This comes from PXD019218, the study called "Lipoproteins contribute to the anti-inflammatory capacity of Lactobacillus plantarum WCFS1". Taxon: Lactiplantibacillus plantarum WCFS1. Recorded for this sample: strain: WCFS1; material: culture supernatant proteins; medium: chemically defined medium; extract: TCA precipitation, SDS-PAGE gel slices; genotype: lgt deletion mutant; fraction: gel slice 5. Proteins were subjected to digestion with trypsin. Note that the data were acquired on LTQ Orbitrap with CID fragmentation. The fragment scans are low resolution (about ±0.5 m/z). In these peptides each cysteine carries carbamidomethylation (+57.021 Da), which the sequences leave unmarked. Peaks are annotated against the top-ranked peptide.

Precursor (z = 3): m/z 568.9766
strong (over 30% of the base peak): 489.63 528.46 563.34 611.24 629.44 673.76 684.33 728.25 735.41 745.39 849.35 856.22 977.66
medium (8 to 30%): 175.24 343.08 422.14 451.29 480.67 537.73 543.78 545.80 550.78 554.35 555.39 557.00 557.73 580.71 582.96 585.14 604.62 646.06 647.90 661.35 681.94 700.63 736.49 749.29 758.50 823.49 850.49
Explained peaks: 175.24 y(1), 451.29 y(3), 735.41 y(6), 849.35 y(7), 977.66 y(8), 489.63 y(8)^2, 681.94 y(12)^2, 343.08 b(3), 629.44 b(6), 728.25 b(7), 856.22 b(8), 684.33 b(13)^2, 661.35 y(5)-17, 611.24 b(6)-18, 563.34 prec-18^3, 736.49 y(6) iso1, 850.49 y(7) iso1
Likeliest peptide: RADGQTVKNGNILYR
Conf.: secure, 99%
Alternatives: none
Theoretical neutral mass: 1703.9067 Da
Mass error: +0.7 ppm
Cleavages seen: 8 of 14
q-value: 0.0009
From protein: Large ribosomal subunit protein bL27 (rpmA, Q88WN3)
Residues: 32-46
Neutral mass: 1703.908 Da
Residues whose order the peaks leave open: R1-D3, G4-T6, G10-I12